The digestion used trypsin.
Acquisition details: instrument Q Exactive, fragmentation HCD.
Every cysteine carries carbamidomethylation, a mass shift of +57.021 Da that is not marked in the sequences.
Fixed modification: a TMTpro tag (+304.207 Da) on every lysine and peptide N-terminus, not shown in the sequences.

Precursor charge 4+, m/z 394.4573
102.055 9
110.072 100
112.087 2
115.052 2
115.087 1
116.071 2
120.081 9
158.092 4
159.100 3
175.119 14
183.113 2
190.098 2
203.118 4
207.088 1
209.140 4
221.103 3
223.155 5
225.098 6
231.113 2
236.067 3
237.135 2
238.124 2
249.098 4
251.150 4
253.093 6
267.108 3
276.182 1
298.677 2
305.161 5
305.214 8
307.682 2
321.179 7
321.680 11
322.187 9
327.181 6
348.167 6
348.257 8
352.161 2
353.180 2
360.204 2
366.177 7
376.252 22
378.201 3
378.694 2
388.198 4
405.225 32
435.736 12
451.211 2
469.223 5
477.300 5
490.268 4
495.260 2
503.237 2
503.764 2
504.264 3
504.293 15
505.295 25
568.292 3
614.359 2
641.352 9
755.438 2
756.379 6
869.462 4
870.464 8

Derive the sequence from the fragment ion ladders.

The precursor m/z of 394.4573 at charge 4+ translates to a neutral mass of 1573.800 Da.

y ions: C-terminus first, starting mass water plus a proton (19.018):
y1 175.119: +156.101 = R
y2 322.187: +147.068 = F
y3 469.223: +147.036 = M(+15.99)
y4 568.292: +99.069 = V
From the last y ion to the intact peptide (MH+): 1006.52 = a stretch that the mass alone does not identify

b series, read from the N-terminus, starting from a proton (1.007):
b1 376.252: +375.245 = A with the terminal +304.21
b2 505.295: +129.043 = E
b4 755.438: +250.143 = possibly H + L/I (order not shown)
b5 870.464: +115.026 = D

Across the two ladders, b 870.464 to the complement of y 568.292: 137.06 = H

Sequence with mass gaps: AE(250.143 Da)DHVM(ox)FR.

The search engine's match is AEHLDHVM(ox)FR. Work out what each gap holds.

250.143: HL, 250.143 by calculation
Its calculated mass is 1573.800 Da, and the precursor gives 1573.800.

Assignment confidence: 0.99
Ion assignments: {"imm(H)": 110.072, "y3-CH4SO": 405.225, "b2": 505.295, "b1": 376.252, "y4-CH4SO": 504.293, "y1": 175.119, "b5++": 435.736, "b3++": 321.680, "y2": 322.187, "imm(F)": 120.081, "y5-CH4SO": 641.352, "imm(E)": 102.055, "intact tag": 305.214, "a1": 348.257, "b5": 870.464, "y5-CH4SO++": 321.179, "HLD internal": 366.177, "y6-CH4SO": 756.379, "DH-CO internal": 225.098, "DH internal": 253.093, "y3": 469.223, "HL-CO internal": 223.155, "a2": 477.300, "y2-NH3": 305.161, "y1-NH3": 158.092, "EH-H2O internal": 249.098, "y7-CH4SO": 869.462, "HV-CO internal": 209.140, "HL internal": 251.150, "y4": 568.292, "EH internal": 267.108, "b6++": 504.264, "a3": 614.359, "imm(R-NH3)": 112.087, "HV internal": 237.135, "DHV internal": 352.161, "y5++": 353.180, "HLDH internal": 503.237, "b4": 755.438, "y3-H2O": 451.211, "b6-H2O++": 495.260}